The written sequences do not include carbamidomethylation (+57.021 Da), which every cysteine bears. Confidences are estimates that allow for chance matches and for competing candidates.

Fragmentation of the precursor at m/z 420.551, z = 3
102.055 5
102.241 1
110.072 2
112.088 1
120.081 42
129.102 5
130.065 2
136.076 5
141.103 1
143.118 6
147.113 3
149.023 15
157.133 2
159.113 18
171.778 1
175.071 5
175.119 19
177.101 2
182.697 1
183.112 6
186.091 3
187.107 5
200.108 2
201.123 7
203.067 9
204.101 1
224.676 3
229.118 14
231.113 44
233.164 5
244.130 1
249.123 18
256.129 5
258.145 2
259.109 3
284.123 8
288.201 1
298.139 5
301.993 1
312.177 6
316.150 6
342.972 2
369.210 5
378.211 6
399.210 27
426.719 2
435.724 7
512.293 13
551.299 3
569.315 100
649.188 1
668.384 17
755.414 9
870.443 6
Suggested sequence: EFLDSVGLSHR 0.99
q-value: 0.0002 | Order taken from the database: E1-L3
Peak labels: 102.055 a(1); 110.072 Imm-H; 112.088 Imm-R-NH3; 120.081 Imm-F; 159.113 internal SV-CO; 175.071 internal DS-CO; 175.119 y(1); 183.112 internal LS-H2O; 187.107 internal SV; 200.108 y(3)^2; 201.123 internal LS; 203.067 internal DS; 229.118 internal LD; 244.130 internal SVG; 249.123 a(2); 258.145 internal GLS; 259.109 b(2)-H2O; 298.139 internal LDS-H2O; 312.177 y(2); 316.150 internal LDS; 369.210 y(7)-H2O^2; 378.211 y(7)^2; 399.210 y(3); 426.719 y(8)-H2O^2; 435.724 y(8)^2; 512.293 y(4); 551.299 y(5)-H2O; 569.315 y(5); 668.384 y(6); 755.414 y(7); 870.443 y(8)

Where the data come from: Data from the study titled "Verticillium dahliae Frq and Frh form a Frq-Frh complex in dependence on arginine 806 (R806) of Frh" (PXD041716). Sample species: Verticillium dahliae JR2. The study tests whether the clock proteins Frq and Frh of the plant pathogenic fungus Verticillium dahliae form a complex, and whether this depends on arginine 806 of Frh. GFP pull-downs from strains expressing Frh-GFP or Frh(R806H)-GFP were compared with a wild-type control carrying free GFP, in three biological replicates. The sample: strain: JR2; material: mycelium; medium: simulated xylem medium; time: 2 days; extract: GFP pull-down eluate. Digestion enzyme: trypsin. Run on Q Exactive HF. The software merged each recognised isotope cluster into one peak at charge 1.